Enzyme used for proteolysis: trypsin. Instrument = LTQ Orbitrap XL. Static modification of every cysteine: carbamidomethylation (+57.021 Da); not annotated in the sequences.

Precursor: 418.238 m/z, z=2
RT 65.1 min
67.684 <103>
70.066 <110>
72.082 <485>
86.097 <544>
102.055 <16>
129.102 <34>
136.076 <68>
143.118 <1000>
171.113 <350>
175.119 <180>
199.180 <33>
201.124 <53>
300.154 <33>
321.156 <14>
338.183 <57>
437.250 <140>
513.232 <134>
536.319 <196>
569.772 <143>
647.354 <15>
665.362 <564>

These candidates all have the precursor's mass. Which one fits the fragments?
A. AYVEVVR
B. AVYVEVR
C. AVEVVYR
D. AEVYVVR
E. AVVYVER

Final answer: C, AVEVVYR. For the b and y ions, the match counts are 1 for A, 3 for B, 7 for C, 3 for D and 3 for E.

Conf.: high
Fragment matches:
175.12: y1
338.18: y2
437.25: y3
536.32: y4
665.36: y5
171.11: b2
300.15: b3
321.16: y2-NH3
647.35: y5-H2O
143.12: a2
72.08: V immonium
102.06: E immonium
136.08: Y immonium